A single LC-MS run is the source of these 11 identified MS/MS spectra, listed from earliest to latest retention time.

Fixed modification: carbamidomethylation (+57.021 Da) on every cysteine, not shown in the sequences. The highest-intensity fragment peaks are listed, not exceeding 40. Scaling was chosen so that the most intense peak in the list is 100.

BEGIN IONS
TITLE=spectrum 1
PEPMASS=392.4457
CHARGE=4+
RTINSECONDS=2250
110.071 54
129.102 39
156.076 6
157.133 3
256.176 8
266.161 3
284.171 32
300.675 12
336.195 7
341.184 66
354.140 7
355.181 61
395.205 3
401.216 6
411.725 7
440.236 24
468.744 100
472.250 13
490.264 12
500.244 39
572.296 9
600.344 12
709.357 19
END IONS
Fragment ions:
y(2) +HK	284.171
y(4) +SE	500.244
b(2) +RV	256.176
b(5) +VCG	572.296
b(6) +H	709.357
b(6)(2+)	355.181
b(7)(2+) +I	411.725
b(8)(2+) +G	440.236
b(9)(2+) +G	468.744
y(1)-H2O	129.102
y(2)-H2O	266.161
y(3)-H2O	395.205
internal-SEH	354.140
Imm-H	110.071
Likeliest peptide: RVVCGHIGGMSEHK
Assignment confidence: 99%
Other contenders: none
Modified residues: only the fixed ones; Molecular formula: C64H107N23O19S2; From protein: Glycosyl transferase (PP_1786, Q88LZ0); Position in protein: 968-981

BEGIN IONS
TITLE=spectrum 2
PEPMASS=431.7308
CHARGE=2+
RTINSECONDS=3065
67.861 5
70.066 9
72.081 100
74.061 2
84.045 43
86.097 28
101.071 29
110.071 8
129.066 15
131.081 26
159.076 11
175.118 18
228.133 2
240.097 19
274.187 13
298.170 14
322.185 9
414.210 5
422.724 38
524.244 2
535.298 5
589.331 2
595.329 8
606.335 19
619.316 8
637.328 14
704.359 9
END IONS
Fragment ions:
y(1) +R	175.118
y(2) +F	322.185
y(4) +NV	535.298
y(5) +A	606.335
b(2)-NH3	240.097
b(5)-NH3	524.244
a(1)	101.071
precursor-H2O(2+)	422.724
Imm-V	72.081
Imm-Q-NH3	84.045
Likeliest peptide: QQANVFR
Assignment confidence: 99%
Other contenders: none
Modified residues: none; Molecular formula: C37H59N13O11; From protein: Tryptophan synthase beta chain (trpB, Q88RP6); Position in protein: 150-156

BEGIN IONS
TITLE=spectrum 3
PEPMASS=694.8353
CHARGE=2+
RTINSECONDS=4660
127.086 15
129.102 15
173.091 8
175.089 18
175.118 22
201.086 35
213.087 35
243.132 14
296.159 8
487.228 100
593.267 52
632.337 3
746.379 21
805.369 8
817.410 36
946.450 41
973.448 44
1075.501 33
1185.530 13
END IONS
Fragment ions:
y(1) +R	175.118
y(5)	632.337
y(6) +N	746.379
y(7) +A	817.410
y(8) +E	946.450
y(9) +E	1075.501
b(2) +EA	201.086
b(3)-H2O	296.159
a(2)	173.091
Likeliest peptide: EALEEANSQLER
Assignment confidence: 99%
Other contenders: none
Modified residues: none; Molecular formula: C56H93N17O24; From protein: C4-dicarboxylate transport sensor protein DctB (PP_1067, Q88NY6); Position in protein: 353-364

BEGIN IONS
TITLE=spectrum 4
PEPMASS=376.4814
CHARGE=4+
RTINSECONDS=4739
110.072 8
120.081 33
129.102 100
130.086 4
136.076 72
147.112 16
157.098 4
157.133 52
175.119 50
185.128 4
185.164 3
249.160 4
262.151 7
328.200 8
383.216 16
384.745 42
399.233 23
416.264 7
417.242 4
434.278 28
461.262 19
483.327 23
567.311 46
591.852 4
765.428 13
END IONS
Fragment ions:
y(1) +K	147.112
y(4) +AQA	417.242
y(7) +GYK	765.428
y(7)(2+)	383.216
y(9)(2+) +GV	461.262
b(4)	483.327
y(1)-H2O	129.102
y(1)-NH3	130.086
y(3)-H2O	328.200
y(4)-H2O	399.233
Imm-Y	136.076
Likeliest peptide: KLQLVGVGYKAQAK
Assignment confidence: 90%
Other contenders: none
Modified residues: none; Molecular formula: C69H119N19O18; From protein: Large ribosomal subunit protein uL6 (rplF, Q88QM0); Position in protein: 86-99

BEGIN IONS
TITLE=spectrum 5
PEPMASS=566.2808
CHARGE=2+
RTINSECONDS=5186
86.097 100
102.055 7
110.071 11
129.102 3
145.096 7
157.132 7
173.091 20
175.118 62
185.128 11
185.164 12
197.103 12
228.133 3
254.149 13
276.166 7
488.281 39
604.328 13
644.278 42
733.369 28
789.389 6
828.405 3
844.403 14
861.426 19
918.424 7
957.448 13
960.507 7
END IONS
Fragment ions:
y(1) +R	175.118
y(4) +ALE	488.281
y(6) +WD	789.389
y(7) +E	918.424
b(5)	644.278
b(7) +AL	828.405
b(8) +E	957.448
b(2)-NH3	197.103
internal-AL-CO	157.132
internal-AL	185.128
Imm-L/I	86.097
Imm-E	102.055
Likeliest peptide: GREWDALER
Assignment confidence: 99%
Other contenders: none
Modified residues: none; Molecular formula: C48H74N16O16; From protein: DNA-binding dual transcriptional regulator OmpR (ompR, Q88R87); Position in protein: 197-205

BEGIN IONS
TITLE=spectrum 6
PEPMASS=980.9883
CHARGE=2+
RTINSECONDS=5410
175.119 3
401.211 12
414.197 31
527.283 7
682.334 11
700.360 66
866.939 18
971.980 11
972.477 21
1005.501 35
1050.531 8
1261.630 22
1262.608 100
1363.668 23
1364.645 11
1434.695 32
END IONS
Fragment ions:
y(1) +R	175.119
y(3) +PE	401.211
y(6) +PTT	700.360
y(9) +HNV	1050.531
y(11) +PD	1262.608
y(12) +T	1363.668
y(12)(2+)	682.334
y(13) +A	1434.695
y(16)(2+) +ANI	866.939
b(4)	414.197
b(5) +I	527.283
b(12)	1261.630
precursor-H2O(2+)	971.980
precursor-NH3(2+)	972.477
Likeliest peptide: IDANIATPDHNVPTTPER
Assignment confidence: 99%
Other contenders: none
Modified residues: none; Molecular formula: C83H133N25O30; From protein: 3-isopropylmalate dehydratase large subunit (leuC, Q88LE8); Position in protein: 55-72

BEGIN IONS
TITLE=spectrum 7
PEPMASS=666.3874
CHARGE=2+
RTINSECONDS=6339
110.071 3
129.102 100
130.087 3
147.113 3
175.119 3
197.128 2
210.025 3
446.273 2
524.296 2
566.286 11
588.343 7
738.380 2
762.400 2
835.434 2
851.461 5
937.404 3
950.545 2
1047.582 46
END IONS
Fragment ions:
y(1) +R	175.119
y(4) +GLT	446.273
y(6) +YE	738.380
y(7) +L	851.461
y(9) +PV	1047.582
y(9)(2+)	524.296
y(10)(2+) +K	588.343
a(2)	129.102
internal-PV	197.128
Likeliest peptide: GVKPVLYEGLTR
Assignment confidence: 99%
Other contenders: none
Modified residues: none; Molecular formula: C61H102N16O17; From protein: Branched-chain amino acid ABC transporter, periplasmic amino acid-binding protein (BraC-like) (PP_4867, Q88DF8); Position in protein: 193-204

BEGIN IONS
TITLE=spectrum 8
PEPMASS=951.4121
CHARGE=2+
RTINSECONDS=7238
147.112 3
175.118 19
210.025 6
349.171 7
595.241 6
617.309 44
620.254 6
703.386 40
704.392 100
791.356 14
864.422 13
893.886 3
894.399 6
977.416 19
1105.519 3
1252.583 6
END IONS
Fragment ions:
y(1) +K	147.112
y(3) +SD	349.171
y(5) +MD	595.241
y(7) +PV	791.356
y(9) +GE	977.416
y(10) +K	1105.519
y(11) +F	1252.583
y(16)(2+)	893.886
Likeliest peptide: DGSNFEFKGEPVMDSDK
Assignment confidence: 99%
Other contenders: none
Modified residues: none; Molecular formula: C81H120N20O31S; From protein: L-arginine ABC transporter-periplasmic binding subunit (artJ, Q88R52); Position in protein: 192-208

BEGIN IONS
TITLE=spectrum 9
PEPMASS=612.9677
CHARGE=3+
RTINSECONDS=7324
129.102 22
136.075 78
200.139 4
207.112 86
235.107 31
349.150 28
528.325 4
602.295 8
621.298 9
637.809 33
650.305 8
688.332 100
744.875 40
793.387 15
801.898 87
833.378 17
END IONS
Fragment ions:
y(5)	621.298
y(7) +PD	833.378
y(10)(2+) +VRD	602.295
y(11)(2+) +A	637.809
y(12)(2+) +T	688.332
y(13)(2+) +L	744.875
y(14)(2+) +N	801.898
b(2) +AY	235.107
b(3) +N	349.150
y(14)-NH3(2+)	793.387
a(2)	207.112
Imm-Y	136.075
Likeliest peptide: AYNLTAVRDPDEMVSR
Assignment confidence: 90%
Other contenders: none
Modified residues: none; Molecular formula: C77H125N23O27S; From protein: Ribosomal RNA small subunit methyltransferase G (rsmG, P0A124); Position in protein: 45-60

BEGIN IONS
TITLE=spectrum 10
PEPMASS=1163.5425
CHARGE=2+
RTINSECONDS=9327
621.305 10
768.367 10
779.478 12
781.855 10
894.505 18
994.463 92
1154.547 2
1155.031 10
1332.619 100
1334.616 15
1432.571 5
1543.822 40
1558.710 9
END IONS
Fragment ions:
y(6)	621.305
y(7) +F	768.367
y(9) +PE	994.463
y(12) +YCD	1432.571
b(7)	779.478
b(8) +D	894.505
b(11) +YCD	1332.619
b(13) +PE	1558.710
precursor-H2O(2+)	1154.547
precursor-NH3(2+)	1155.031
Likeliest peptide: RIPIIADDYCDPEFGTGCVK
Assignment confidence: 90%
Other contenders: none
Modified residues: only the fixed ones; Molecular formula: C101H156N26O33S2; From protein: Valine--tRNA ligase (valS, Q88P76); Position in protein: 255-274

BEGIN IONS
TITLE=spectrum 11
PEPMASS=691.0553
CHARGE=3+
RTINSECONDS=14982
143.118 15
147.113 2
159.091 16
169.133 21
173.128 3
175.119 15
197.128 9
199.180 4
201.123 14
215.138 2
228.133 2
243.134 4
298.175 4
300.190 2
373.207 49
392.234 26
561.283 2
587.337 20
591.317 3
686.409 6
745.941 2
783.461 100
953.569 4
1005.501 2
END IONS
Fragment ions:
y(1) +K	147.113
y(3) +PE	373.207
y(5) +TL	587.337
y(6) +V	686.409
y(7) +P	783.461
y(7)(2+)	392.234
y(9) +GI	953.569
b(2) +LS	201.123
b(3) +V	300.190
b(9)	1005.501
a(2)	173.128
internal-PV-CO	169.133
internal-PV	197.128
internal-TL	215.138
internal-GLG	228.133
internal-PVT	298.175
Likeliest peptide: LSVIFCDLGLGIPVTLPEK
Assignment confidence: 99%
Other contenders: none
Modified residues: only the fixed ones; Molecular formula: C96H159N21O27S; From protein: ATP-binding protein (PP_3024, Q88IH5); Position in protein: 268-286

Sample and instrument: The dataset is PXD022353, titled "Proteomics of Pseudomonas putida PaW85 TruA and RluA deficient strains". The analysed material came from Pseudomonas putida KT2440. Conditions of this sample: strain: PaW85 (KT2440 isogenic); material: whole cells; genotype: wild type; medium: M9 glucose + casamino acids; time: mid-log phase. Protease used: trypsin. Mass spectrometer used: LTQ Orbitrap XL.